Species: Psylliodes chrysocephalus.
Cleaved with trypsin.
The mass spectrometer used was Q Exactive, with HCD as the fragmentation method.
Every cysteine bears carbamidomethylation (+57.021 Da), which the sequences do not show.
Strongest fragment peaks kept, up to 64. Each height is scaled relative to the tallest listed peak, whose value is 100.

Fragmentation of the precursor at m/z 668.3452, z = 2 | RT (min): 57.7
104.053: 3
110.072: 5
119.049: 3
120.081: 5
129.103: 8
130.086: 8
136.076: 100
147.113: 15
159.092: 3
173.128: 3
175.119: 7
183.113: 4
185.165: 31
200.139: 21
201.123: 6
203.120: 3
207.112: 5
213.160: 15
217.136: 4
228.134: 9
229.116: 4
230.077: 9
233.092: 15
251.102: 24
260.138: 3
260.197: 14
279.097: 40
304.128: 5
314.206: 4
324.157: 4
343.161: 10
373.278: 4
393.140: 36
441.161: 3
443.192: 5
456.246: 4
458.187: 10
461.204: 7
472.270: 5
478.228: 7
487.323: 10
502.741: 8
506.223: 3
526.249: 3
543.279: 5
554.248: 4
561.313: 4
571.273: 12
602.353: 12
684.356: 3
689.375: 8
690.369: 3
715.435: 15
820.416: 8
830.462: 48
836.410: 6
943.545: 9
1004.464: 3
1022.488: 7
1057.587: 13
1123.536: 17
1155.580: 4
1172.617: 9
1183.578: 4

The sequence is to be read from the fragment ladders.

Neutral precursor mass: 1334.676 Da, from m/z 668.3452 at charge 2+.

y fragments, read from the C-terminus, starting with one water and one proton (19.018):
y1 147.113: +128.095 = K
y2 260.197: +113.084 = L/I
y3 373.278: +113.081 = L/I
y4 487.323: +114.045 = N
y5 602.353: +115.030 = D
y6 715.435: +113.082 = L/I
y7 830.462: +115.027 = D
y8 943.545: +113.083 = L/I
y9 1057.587: +114.042 = N
y10 1172.617: +115.030 = D
Mass difference, last y ion to MH+: 163.07 = Y

b series read N-terminus first; origin at a proton (1.007):
b2 279.097: +278.090 = possibly D + Y, or F + M, or M + M(+15.99)
b3 393.140: +114.043 = N
b4 506.223: +113.083 = L/I

Assigned peptide YDNIDLDNIIK, theoretical mass 1334.672 Da. The mass differences alone cannot distinguish L from I.

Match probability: 99%
Annotated peaks: {"136.076": "Imm-Y", "830.462": "y7", "279.097": "b2", "393.140": "b3", "251.102": "a2", "200.139": "internal NI-CO", "715.435": "y6", "147.113": "y1", "260.197": "y2", "1057.587": "y9", "602.353": "y5", "343.161": "internal DNI", "458.187": "internal DNID", "487.323": "y4", "1172.617": "y10", "228.134": "internal NI", "230.077": "internal DN", "943.545": "y8", "130.086": "y1-NH3", "129.103": "y1-H2O", "478.228": "a4", "201.123": "internal ID-CO", "229.116": "internal ID", "456.246": "internal NIDL", "1155.580": "y10-NH3", "373.278": "y3", "506.223": "b4"}